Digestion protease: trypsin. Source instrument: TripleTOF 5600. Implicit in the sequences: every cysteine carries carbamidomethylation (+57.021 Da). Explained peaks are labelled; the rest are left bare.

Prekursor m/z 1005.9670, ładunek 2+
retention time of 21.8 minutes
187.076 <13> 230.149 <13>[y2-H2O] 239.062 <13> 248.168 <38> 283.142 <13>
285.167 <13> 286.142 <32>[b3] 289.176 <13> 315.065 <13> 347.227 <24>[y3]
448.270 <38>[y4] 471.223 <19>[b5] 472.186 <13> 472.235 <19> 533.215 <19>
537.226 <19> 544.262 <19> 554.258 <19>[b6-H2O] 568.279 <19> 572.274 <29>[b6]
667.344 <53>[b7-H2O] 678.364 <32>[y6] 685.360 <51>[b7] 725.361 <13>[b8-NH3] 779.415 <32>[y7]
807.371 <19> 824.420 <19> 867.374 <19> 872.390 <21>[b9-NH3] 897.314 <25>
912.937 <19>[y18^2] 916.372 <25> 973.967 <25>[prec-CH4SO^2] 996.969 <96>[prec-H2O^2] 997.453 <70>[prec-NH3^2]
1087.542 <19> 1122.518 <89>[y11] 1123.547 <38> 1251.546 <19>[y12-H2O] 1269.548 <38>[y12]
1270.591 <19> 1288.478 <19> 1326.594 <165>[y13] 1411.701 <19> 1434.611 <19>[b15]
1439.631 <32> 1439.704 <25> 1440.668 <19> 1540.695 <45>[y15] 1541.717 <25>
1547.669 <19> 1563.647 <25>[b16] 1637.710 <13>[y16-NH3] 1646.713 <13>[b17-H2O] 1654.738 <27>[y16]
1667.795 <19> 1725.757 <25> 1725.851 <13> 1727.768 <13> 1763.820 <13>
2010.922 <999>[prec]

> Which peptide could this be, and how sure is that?
DAVANTLGM[Oxidation]GGDNTTETVTK
Confidence in the match: 99%

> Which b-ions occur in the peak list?
b3, b5, b6, b7, b15 and b16.

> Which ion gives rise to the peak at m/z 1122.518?
The ion observed at m/z 1122.518 is y11. It represents the last 11 residues (GGDNTTETVTK), charge 1+.

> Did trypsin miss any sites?
No site was missed.